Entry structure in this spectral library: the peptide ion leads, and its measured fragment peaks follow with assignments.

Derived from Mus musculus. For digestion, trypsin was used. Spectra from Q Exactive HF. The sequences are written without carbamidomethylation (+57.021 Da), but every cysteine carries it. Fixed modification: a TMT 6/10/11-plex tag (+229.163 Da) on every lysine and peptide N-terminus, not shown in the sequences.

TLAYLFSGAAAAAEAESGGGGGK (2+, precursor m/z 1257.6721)
120.081 2 imm(F)
136.076 4 imm(Y)
173.150 7
175.157 6
186.153 4
188.160 5
201.088 2 int AE
229.167 2
230.171 68 whole tag
235.108 3 int AY
272.125 2 int AAE
287.192 8
303.223 15 a1
313.207 4
331.218 49 b1
348.192 3 int LAY
358.173 2
372.282 2
376.276 15 y1
400.277 4
411.200 2
416.308 14 a2
426.292 7 b2-H2O
433.298 12 y2
443.323 3
444.302 56 b2
471.313 2
487.345 13 a3
490.320 13 y3
514.336 3
515.340 100 b3
547.341 13 y4
604.362 14 y5
650.409 21 a4
661.385 22 y6
677.407 3
678.404 86 b4
748.416 33 y7
763.492 8 a5
791.488 44 b5
859.451 3 y8-H2O
877.459 12 y8
910.563 5 a6
938.557 16 b6
948.496 18 y9
1007.575 2 b7-H2O
1025.588 7 b7
1059.532 3 y10-H2O
1064.602 4 b8-H2O
1077.541 8 y10
1082.611 7 b8
1125.656 2 a9
1148.574 10 y11
1153.647 9 b9
1219.616 9 y12
1224.684 6 b10
1290.654 6 y13
1295.724 3 b11
1361.689 5 y14
1366.757 2 b12
1489.743 3 y16
1576.782 4 y17
1723.852 2 y18
1724.845 3 y18 iso1
P(correct): 0.99